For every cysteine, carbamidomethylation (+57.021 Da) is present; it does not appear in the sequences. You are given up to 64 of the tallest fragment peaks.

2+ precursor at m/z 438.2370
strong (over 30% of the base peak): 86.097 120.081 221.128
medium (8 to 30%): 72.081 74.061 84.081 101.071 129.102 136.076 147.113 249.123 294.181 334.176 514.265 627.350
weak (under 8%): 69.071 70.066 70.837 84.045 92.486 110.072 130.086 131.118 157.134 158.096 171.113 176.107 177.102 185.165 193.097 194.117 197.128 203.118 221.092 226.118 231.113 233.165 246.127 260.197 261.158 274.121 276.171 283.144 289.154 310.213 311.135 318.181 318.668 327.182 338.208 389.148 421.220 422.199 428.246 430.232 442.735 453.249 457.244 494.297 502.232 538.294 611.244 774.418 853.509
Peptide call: TFLGYFK, probability 99%
PTMs: none | Elemental formula: C45H62N8O10 | Calculated monoisotopic mass: 874.4589 Da | Backbone bonds with an ion: 6 of 6 | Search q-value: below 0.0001 | Precursor neutral mass: 874.459 Da | Residues whose order the peaks leave open: none
Fragment assignments: [(147.113, "y1"), (294.181, "y2"), (457.244, "y3"), (514.265, "y4"), (627.350, "y5"), (774.418, "y6"), (249.123, "b2"), (129.102, "y1-H2O"), (130.086, "y1-NH3"), (276.171, "y2-H2O"), (231.113, "b2-H2O"), (74.061, "a1"), (221.128, "a2"), (171.113, "int(LG)"), (193.097, "int(GY-CO)"), (221.092, "int(GY)"), (233.165, "int(FL-CO)"), (261.158, "int(FL)"), (318.181, "int(FLG)"), (334.176, "int(LGY)"), (84.081, "immonium K-NH3"), (86.097, "immonium L/I"), (120.081, "immonium F"), (136.076, "immonium Y")]

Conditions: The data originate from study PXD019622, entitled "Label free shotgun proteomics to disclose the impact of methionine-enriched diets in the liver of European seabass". Taxon: Dicentrarchus labrax. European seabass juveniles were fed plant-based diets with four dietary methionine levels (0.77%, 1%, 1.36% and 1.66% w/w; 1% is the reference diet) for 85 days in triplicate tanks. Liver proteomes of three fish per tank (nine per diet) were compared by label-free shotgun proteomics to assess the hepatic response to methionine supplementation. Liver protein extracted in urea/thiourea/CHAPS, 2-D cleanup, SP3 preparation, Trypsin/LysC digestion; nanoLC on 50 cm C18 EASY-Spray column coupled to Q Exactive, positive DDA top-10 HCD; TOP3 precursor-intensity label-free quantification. Experimental condition: material: liver; time: 85 days of feeding. Cleavage enzyme: trypsin. The measurements were made on Q Exactive.